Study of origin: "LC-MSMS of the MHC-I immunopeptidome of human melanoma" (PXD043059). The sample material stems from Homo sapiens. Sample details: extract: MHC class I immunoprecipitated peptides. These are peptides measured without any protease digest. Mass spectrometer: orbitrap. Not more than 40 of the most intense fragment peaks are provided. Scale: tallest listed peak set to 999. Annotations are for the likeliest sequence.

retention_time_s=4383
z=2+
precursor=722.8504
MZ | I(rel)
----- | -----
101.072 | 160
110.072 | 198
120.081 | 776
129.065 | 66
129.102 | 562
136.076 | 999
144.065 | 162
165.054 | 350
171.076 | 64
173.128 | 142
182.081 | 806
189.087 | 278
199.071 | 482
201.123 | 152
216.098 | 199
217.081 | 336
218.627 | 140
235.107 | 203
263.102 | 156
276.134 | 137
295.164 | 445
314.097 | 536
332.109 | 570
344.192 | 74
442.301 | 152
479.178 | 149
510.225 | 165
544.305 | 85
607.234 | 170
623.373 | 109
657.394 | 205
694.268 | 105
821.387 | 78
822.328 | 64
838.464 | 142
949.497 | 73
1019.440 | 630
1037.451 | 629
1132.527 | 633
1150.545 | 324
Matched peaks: Q immonium = 101.072, F immonium = 120.081, Y immonium = 136.076, int(SL-CO) = 173.128, y1 = 182.081, a2 = 189.087, b2-H2O = 199.071, int(SL) = 201.123, int(QS) = 216.098, b2 = 217.081, int(DF-CO) = 235.107, int(DF) = 263.102, int(FQ) = 276.134, y2 = 295.164, b3-H2O = 314.097, b3 = 332.109, int(SQK) = 344.192, int(KSLL) = 442.301, b4 = 479.178, b9-H2O++ = 510.225, b5 = 607.234, y5 = 623.373, b6 = 694.268, b7 = 822.328, y7 = 838.464, y8-NH3 = 949.497, b9-H2O = 1019.440, b9 = 1037.451, b10-H2O = 1132.527, b10 = 1150.545
Match: DTDFQSQKSLLY - 99%
Precursor mass error: -1.3 ppm
Cleavages seen: 9 of 11
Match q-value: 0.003
Stretches of unproven order: D1-T2, K8-S9